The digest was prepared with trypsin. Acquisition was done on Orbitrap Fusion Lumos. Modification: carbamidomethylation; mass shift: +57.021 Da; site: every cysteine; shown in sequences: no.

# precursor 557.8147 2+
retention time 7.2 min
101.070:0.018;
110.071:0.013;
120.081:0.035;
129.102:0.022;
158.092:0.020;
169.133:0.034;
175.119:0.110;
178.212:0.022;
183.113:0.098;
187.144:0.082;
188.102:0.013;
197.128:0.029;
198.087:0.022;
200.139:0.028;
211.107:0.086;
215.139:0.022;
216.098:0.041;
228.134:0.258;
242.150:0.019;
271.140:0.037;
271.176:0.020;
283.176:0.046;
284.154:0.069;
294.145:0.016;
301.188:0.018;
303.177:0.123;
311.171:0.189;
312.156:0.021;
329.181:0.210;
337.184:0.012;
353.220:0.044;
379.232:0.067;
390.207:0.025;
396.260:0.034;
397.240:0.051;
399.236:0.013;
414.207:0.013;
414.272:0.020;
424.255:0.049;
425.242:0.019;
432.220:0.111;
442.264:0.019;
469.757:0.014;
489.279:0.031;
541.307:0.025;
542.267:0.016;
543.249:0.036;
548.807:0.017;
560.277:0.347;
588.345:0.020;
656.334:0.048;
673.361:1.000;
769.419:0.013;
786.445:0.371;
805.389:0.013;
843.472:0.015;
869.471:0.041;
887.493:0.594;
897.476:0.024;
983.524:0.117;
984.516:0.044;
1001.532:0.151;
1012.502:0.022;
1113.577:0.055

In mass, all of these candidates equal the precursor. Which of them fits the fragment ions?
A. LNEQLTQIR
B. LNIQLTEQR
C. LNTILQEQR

C

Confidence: 99%
What each peak is: y1 (175.119); y2 (303.177); y3 (432.220); y4 (560.277); y5 (673.361); y5++ (337.184); y6 (786.445); y7 (887.493); y8 (1001.532); b2 (228.134); b3 (329.181); b4 (442.264); y1-NH3 (158.092); y3-H2O (414.207); y4-H2O (542.267); y4-NH3 (543.249); y5-NH3 (656.334); y6-NH3 (769.419); y8-H2O (983.524); y8-NH3 (984.516); b2-NH3 (211.107); b3-H2O (311.171); b3-NH3 (312.156); b4-H2O (424.255); b4-NH3 (425.242); a2 (200.139); a3 (301.188); a4 (414.272); p-H2O++ (548.807); internal-TI-CO (187.144); internal-NT-CO (188.102); internal-TI-H2O (197.128); internal-NT-H2O (198.087); internal-TI (215.139); internal-NT (216.098); internal-LQ (242.150); immonium Q (101.070)